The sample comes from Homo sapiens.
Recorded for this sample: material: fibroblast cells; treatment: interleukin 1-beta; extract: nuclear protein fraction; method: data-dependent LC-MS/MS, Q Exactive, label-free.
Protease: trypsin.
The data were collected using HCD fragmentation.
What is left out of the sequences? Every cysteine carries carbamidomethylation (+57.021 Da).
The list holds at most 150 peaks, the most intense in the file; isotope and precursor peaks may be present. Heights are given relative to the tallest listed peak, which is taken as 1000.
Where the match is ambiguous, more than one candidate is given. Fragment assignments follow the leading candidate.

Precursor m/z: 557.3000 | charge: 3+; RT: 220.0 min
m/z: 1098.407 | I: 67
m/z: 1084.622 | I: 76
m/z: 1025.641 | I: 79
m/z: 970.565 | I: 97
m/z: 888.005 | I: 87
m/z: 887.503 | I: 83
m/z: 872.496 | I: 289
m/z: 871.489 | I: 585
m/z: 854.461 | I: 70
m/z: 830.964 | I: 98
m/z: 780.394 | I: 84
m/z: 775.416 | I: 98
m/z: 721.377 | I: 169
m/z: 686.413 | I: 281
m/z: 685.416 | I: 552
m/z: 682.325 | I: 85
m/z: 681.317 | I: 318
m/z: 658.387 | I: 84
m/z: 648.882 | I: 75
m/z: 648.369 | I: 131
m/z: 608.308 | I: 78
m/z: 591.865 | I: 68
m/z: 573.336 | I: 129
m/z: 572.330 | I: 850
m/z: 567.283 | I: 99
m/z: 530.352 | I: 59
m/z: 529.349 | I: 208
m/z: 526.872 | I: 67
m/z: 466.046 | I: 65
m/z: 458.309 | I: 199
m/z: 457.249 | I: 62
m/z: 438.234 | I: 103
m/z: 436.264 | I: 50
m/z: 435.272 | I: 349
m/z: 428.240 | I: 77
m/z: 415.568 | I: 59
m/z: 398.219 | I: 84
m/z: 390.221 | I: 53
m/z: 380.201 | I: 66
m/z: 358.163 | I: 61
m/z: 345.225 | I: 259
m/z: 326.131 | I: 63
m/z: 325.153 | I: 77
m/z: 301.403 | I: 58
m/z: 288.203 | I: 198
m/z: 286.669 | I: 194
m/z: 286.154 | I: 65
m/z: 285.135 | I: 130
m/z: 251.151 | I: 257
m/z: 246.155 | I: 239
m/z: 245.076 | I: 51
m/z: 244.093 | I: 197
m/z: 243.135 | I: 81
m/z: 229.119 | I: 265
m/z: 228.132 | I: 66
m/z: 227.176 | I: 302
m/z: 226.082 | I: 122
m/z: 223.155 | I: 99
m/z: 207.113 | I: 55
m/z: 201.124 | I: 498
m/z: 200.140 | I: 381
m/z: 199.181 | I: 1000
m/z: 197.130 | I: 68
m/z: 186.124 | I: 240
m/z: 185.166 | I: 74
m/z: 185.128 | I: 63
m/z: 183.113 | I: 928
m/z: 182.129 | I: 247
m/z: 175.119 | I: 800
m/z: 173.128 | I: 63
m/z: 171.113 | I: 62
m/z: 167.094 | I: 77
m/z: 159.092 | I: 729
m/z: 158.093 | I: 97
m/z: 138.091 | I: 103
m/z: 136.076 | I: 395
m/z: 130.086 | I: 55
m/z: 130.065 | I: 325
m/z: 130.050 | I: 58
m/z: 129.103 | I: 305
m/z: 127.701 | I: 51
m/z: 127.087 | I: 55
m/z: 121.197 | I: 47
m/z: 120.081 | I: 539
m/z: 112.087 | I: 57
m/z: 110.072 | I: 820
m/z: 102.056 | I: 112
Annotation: y1 (175.119), y2 (288.203), y3 (435.272), y4 (572.330), y4++ (286.669), y5 (685.416), y6 (871.489), y7 (970.565), y11++ (721.377), b2 (228.132), y1-NH3 (158.093), y6-NH3 (854.461), b3-H2O (325.153), b3-NH3 (326.131), b4-H2O (438.234), b5-H2O (567.283), b6-H2O (681.317), b7-H2O (780.394), a2 (200.140), int DL-CO (201.124), int LH-CO (223.155), int EN-H2O (226.082), int DL (229.119), int LE (243.135), int EN (244.093), int LH (251.151), int HF (285.135), int VW (286.154), int DLE (358.163), int LHF (398.219), imm(E) (102.056), imm(H) (110.072), imm(R-NH3) (112.087), imm(F) (120.081), imm(W) (159.092), y4 13C (573.336), b6-H2O 13C (682.325), y5 13C (686.413), y6 13C (872.496)
Best candidate: QVDLENVWLHFIR picked at isotope +1
Certainty: 90%
Modified residues: none | Cleavages seen: 8 of 12 | From protein: Procollagen-lysine,2-oxoglutarate 5-dioxygenase 2 (PLOD2, O00469) | Position in protein: 615-627 | Measured neutral mass: 1668.878 Da (M+1 peak) | Order not shown by the fragments: Q1-V2, D3-N6